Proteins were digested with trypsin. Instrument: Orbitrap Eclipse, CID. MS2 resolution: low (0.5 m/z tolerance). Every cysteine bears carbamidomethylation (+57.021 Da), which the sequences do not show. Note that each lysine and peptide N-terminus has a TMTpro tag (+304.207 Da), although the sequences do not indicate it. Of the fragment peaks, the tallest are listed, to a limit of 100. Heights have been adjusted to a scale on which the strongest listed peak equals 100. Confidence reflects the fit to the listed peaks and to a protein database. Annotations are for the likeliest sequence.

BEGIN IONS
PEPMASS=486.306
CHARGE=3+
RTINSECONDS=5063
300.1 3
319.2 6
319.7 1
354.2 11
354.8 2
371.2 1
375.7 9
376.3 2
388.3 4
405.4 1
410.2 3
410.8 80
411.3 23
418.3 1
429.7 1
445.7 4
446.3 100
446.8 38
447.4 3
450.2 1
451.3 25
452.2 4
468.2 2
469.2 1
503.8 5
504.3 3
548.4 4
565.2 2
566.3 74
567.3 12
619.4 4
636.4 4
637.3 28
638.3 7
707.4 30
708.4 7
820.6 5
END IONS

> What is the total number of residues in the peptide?
8 residues.

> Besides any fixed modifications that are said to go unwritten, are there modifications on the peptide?
Negative.

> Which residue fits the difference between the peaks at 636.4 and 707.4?
Gap 71.0: alanine (A), residue mass 71.0.

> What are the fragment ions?
b6(2+) = 446.3; b5(2+) = 410.8; y2 = 566.3; b4 = 707.4; y3 = 637.3; y1 = 451.3; y5(2+) = 411.3; y2 M+1 = 567.3; b4(2+) = 354.2; y4(2+) = 375.7; b4 M+1 = 708.4; y3 M+1 = 638.3; b7(2+) = 503.8; b5 = 820.6; b3 = 636.4; y1 M+1 = 452.2; y2-18 = 548.4; b1 = 418.3

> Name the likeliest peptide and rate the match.
LAFALADK
P(correct): 0.99

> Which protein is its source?
Triosephosphate isomerase (tpiA, A0A291Q5X7), residues 31 to 38.

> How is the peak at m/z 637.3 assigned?
At m/z 637.3 the ion is y3, which denotes the last 3 residues (ADK), charge 1+.